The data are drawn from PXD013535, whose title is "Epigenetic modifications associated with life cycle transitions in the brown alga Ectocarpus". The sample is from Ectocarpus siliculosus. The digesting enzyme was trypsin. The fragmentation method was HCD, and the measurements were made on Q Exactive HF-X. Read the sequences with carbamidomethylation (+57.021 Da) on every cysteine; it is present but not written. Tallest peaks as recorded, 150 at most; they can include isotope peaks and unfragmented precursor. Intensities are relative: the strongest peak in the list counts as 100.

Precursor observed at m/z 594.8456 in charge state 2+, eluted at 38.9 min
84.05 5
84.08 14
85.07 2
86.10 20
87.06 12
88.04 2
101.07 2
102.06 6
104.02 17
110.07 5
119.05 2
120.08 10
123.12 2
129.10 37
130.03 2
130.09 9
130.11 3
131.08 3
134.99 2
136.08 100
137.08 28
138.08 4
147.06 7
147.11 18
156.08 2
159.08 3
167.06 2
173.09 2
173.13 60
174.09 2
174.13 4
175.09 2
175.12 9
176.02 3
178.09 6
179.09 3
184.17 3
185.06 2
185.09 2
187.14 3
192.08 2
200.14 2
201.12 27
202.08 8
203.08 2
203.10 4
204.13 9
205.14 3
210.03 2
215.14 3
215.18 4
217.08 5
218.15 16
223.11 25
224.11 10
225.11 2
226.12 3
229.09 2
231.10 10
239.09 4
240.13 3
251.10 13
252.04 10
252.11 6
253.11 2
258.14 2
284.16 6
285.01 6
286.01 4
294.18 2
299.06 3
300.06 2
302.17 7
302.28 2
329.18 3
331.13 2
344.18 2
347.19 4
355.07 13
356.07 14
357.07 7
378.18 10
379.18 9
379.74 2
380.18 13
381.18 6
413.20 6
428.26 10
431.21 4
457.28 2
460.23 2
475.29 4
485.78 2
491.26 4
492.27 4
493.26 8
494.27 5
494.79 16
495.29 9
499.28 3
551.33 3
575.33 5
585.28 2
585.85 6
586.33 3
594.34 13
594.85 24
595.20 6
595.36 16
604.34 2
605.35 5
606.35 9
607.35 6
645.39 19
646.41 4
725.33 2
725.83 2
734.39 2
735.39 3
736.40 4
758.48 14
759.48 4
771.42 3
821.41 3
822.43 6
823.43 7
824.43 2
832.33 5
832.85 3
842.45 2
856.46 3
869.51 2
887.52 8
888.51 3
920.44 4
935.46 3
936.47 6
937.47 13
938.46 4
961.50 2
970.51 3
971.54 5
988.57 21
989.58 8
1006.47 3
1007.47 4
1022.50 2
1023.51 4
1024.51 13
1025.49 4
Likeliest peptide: SLTELGLKEAK
Confidence: 99%
Elemental formula: C52H93N13O18
Monoisotopic mass: 1187.6762 Da
Precursor mass error: +0.4 ppm
Matched intensity: 37%
Bonds covered: 9 of 10
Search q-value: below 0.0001
From protein: Large ribosomal subunit protein bL12c (rpl12, D1J716)
Location: 84-94
Species: Ectocarpus siliculosus
Order not fixed by the main ion series: G6-L7
Marked peaks: 147.11 -> y1 | 218.15 -> y2 | 347.19 -> y3 | 475.29 -> y4 | 645.39 -> y6 | 758.48 -> y7 | 379.74 -> y7^2+ | 887.52 -> y8 | 988.57 -> y9 | 494.79 -> y9^2+ | 551.33 -> y10^2+ | 201.12 -> b2 | 302.17 -> b3 | 431.21 -> b4 | 971.54 -> b9 | 129.10 -> y1-H2O | 130.09 -> y1-NH3 | 200.14 -> y2-H2O | 329.18 -> y3-H2O | 457.28 -> y4-H2O | 869.51 -> y8-H2O | 485.78 -> y9-H2O^2+ | 284.16 -> b3-H2O | 413.20 -> b4-H2O | 173.13 -> a2 | 585.85 -> precursor-H2O^2+ | 586.33 -> precursor-NH3^2+ | 594.85 -> precursor^2+ | 344.18 -> int(LTE) | 84.05 -> immonium E-H2O | 84.08 -> immonium K-NH3 | 86.10 -> immonium L/I | 102.06 -> immonium E | 130.11 -> y1-H2O M+1 | 174.13 -> a2 M+1 | 495.29 -> y9^2+ M+1 | 759.48 -> y7 M+1 | 989.58 -> y9 M+1